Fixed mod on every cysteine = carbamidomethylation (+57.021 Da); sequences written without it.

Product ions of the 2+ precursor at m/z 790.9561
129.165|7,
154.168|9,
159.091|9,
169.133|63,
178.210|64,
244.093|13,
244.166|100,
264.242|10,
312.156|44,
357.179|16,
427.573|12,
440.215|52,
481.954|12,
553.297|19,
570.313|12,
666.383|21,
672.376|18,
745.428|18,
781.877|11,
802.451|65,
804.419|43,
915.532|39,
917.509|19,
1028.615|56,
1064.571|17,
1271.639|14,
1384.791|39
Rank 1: PVDQLLLGPAYGIPK
Confidence: very strong
Mods: none
Calculated monoisotopic mass: 1579.8974 Da
Matched intensity: 68%
Backbone bonds with an ion: 8 of 14
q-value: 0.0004
Peptide ends: one end was not made by the enzyme
Explained peaks: 244.166 = y2 +PK, 745.428 = y7, 802.451 = y8 +G, 915.532 = y9 +L, 1028.615 = y10 +L, 1384.791 = y13 +DQL, 312.156 = b3 +PVD, 440.215 = b4 +Q, 553.297 = b5 +L, 666.383 = b6 +L, 169.133 = a2, 244.093 = DQ internal, 357.179 = DQL internal

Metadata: The study's record names Spodoptera frugiperda and Trichoplusia ni. Conditions of this sample: strain: High Five; material: cells; extract: tryptic peptides, high pH reversed-phase prefractionated; method: MaxQuant Andromeda peak list, HCD FTMS. The digest was prepared with trypsin. Multiply charged fragments may be listed at their singly charged m/z, since the data were charge-deconvoluted.